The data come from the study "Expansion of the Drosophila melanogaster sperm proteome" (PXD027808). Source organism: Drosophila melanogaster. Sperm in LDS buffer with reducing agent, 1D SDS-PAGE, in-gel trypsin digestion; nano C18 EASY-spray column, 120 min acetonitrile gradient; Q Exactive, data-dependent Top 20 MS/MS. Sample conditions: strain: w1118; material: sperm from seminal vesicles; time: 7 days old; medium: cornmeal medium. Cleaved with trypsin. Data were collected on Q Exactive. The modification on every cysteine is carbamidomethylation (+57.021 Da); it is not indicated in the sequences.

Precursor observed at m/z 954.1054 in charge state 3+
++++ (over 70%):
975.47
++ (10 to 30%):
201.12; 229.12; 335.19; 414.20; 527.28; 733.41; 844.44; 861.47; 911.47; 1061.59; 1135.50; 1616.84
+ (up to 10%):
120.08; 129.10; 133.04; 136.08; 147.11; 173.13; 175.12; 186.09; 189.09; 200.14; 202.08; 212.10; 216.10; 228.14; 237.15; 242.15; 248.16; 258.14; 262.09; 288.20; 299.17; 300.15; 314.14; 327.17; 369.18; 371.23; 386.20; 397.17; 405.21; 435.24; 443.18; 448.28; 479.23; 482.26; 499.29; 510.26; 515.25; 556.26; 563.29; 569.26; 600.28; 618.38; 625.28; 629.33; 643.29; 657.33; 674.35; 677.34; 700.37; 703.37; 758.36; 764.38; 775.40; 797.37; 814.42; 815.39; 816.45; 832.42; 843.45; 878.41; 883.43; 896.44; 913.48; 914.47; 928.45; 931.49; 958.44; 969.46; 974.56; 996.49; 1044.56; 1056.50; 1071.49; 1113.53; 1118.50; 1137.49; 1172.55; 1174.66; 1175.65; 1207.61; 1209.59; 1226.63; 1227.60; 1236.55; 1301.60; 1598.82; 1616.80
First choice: DIANIFTGVLYSNSETCPNSNQM(+15.99)IR
Conf.: 0.90
Modifications: oxidation on M23; Formula: C120H190N34O43S2; Mass error: -7.8 ppm; Bonds covered: 19 of 24; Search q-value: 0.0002; From protein: Male fertility factor kl5 (kl-5, Q5LJN5); Protein positions: 2754-2778; Protein's organism: Drosophila melanogaster; Residues the ladder does not order: D1-I2, Y11-E15
Marked peaks: y(8) (975.47) | y(8)-CH4SO (911.47) | y(9) (1135.50) | a(2) (201.12) | b(4) (414.20) | b(2) (229.12) | b(5) (527.28) | y(8)-NH3 (958.44) | b(9) (931.49) | y(1) (175.12) | y(10) (1236.55) | b(3) (300.15) | y(6) (764.38) | y(10)-CH4SO (1172.55) | y(5) (677.34) | int(AN) (186.09) | y(9)-CH4SO (1071.49) | b(5)-NH3 (510.26) | b(9)-H2O (913.48) | int(IAN) (299.17) | y(4) (563.29) | Imm-Y (136.08) | y(2) (288.20) | b(9)-NH3 (914.47) | Imm-C(cam) (133.04) | y(7) (878.41) | b(4)-NH3 (397.17) | b(7)-NH3 (758.36) | b(8)-NH3 (815.39) | y(3) (435.24) | y(6)-CH4SO (700.37) | int(SN) (202.08) | int(TGV) (258.14) | b(7) (775.40) | b(10) (1044.56) | int(PN) (212.10) | int(TC) (262.09) | a(4) (386.20) | Imm-F (120.08) | b(6)-NH3 (657.33) | int(TGVL) (371.23) | int(NI-CO) (200.14) | b(6) (674.35) | b(8) (832.42) | int(NI) (228.14) | y(8)-H2O++ (479.23) | int(FTGV) (405.21)